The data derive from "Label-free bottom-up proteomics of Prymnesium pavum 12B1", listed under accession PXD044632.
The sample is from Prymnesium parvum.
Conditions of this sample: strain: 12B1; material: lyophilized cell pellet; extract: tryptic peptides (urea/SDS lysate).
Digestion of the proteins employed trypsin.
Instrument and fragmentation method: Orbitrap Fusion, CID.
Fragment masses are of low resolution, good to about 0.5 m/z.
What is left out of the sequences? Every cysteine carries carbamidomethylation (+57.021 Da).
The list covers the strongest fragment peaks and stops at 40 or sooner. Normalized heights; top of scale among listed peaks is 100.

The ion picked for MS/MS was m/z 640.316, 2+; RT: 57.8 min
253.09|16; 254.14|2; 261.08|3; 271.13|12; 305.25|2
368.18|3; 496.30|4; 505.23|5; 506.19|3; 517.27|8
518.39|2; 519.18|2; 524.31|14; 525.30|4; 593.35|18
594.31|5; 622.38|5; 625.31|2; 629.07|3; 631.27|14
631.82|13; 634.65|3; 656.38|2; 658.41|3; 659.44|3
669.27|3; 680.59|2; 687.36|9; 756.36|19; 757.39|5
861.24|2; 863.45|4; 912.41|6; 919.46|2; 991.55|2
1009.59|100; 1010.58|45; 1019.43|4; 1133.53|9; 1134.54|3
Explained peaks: 593.35 y5, 756.36 y6 +Y, 912.41 y8 +GV, 1009.59 y9 +P, 505.23 y9++, 271.13 b3 +[Formyl]-GGK, 368.18 b4 +P, 524.31 b6 +GV, 687.36 b7 +Y, 1133.53 b11, 991.55 y9-H2O, 253.09 b3-H2O, 669.27 b7-H2O, 659.44 a7, 631.27 parent-H2O++, 525.30 b6 M+1, 594.31 y5 M+1, 757.39 y6 M+1, 1010.58 y9 M+1, 1134.54 b11 M+1
Peptide: [Formyl]-GGKPGVYPSFDK, moderate, 80%
Neutral mass: 1278.617 Da